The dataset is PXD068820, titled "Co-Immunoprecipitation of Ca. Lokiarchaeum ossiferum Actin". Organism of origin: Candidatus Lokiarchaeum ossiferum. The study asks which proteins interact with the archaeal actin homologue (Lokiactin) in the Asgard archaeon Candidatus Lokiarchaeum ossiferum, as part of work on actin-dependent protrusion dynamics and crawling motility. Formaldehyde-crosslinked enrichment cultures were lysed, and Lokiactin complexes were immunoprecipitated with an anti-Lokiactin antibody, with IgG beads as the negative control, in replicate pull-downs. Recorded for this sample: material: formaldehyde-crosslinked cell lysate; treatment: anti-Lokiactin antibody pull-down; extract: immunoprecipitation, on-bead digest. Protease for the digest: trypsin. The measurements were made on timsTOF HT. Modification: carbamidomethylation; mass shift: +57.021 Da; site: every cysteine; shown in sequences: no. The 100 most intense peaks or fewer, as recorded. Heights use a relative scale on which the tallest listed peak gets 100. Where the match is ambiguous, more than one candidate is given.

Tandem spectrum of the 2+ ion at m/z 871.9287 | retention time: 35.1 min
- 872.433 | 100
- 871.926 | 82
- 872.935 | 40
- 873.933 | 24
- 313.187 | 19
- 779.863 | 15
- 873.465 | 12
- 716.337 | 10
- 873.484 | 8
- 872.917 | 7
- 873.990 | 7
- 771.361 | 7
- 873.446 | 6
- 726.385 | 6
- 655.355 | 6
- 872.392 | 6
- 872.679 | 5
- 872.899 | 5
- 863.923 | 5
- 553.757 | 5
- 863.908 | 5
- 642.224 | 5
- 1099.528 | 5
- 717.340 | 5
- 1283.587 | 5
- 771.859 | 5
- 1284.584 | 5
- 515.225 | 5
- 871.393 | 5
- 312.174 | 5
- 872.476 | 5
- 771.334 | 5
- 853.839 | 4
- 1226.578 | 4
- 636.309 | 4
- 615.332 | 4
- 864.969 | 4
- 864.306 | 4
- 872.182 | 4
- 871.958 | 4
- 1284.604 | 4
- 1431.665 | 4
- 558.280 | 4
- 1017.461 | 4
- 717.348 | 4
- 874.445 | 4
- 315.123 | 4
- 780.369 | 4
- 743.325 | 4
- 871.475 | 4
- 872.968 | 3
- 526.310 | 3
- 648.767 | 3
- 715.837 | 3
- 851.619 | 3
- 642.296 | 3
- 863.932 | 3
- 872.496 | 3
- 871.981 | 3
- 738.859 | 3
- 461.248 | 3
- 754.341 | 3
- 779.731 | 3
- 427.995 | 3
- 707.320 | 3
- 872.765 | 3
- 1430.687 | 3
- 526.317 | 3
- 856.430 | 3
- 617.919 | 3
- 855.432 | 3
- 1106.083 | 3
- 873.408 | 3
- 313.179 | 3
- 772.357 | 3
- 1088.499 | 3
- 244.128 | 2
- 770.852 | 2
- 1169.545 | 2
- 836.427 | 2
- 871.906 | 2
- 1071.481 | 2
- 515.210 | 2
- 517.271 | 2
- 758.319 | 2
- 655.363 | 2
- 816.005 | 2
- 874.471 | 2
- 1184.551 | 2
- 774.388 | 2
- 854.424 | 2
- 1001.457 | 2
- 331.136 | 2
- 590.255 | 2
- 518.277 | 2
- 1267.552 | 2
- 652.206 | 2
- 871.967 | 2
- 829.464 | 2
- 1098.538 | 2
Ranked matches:
  AIQFGGAENEAETLHR	99%
Chemical formula: C74H115N23O26 | Calculated mass: 1741.8384 Da | Error: +2.6 ppm | Protein: Cell division coordinator CpoB (NEF87_003542, A0ABY6HY65) | Residues: 132-147
Ion assignments:
m/z 312.174: y2+
m/z 313.187: b3+
m/z 517.271: b5+
m/z 526.310: y4+
m/z 642.296: y12++
m/z 655.355: y5+
m/z 707.320: y13-NH3++
m/z 715.837: y13++
m/z 726.385: y6+
m/z 770.852: y14-H2O++
m/z 771.361: y14-NH3++
m/z 771.859: y14-NH3++ M+1
m/z 772.357: y14-NH3++ M+2
m/z 774.388: b8+
m/z 779.863: y14++
m/z 780.369: y14++ M+1
m/z 855.432: y7+
m/z 856.430: y7+ M+1
m/z 871.926: precursor++
m/z 1017.461: b10+
m/z 1071.481: b11-NH3+
m/z 1088.499: b11+
m/z 1169.545: y10+
m/z 1226.578: y11+
m/z 1283.587: y12+
m/z 1284.584: y12+ M+1
m/z 1430.687: y13+
m/z 1431.665: b14+